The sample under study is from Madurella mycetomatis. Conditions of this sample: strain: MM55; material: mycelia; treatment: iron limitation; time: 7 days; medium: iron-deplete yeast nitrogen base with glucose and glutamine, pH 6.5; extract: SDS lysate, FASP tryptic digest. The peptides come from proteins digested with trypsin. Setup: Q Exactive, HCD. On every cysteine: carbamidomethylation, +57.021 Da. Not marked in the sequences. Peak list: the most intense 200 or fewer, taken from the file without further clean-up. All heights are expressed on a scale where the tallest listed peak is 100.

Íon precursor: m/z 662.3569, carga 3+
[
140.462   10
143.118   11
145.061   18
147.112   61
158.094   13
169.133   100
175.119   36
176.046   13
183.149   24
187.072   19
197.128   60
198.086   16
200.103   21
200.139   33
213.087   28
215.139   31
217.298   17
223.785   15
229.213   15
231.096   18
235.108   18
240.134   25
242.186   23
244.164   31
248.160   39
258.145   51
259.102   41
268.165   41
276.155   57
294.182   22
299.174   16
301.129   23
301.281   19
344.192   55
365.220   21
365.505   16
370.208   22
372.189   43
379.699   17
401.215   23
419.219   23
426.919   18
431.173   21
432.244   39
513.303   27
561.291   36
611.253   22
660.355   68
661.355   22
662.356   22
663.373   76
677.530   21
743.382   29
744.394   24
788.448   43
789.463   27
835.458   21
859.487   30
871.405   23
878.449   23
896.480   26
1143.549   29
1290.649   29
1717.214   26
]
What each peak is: 145.061 b(2); 147.112 y(1); 258.145 y(2)-H2O; 259.102 b(3); 268.165 internal-PVA; 276.155 y(2); 299.174 b(6)++; 344.192 a(4); 372.189 b(4); 431.173 internal-AEET; 432.244 y(4); 561.291 y(5); 660.355 y(6); 661.355 y(6) isotope; 662.356 precursor+++; 788.448 y(7); 859.487 y(8); 896.480 b(9)
Likeliest peptide: GSNIKPVAEETAKVEGVEK (prob. 99%)
PTMs: none; Formula: C85H145N23O31; Precursor mass error: +0.6 ppm; Share of listed intensity explained: 37%; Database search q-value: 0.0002; Neutral mass: 1984.049 Da; Termini: one end was not made by the enzyme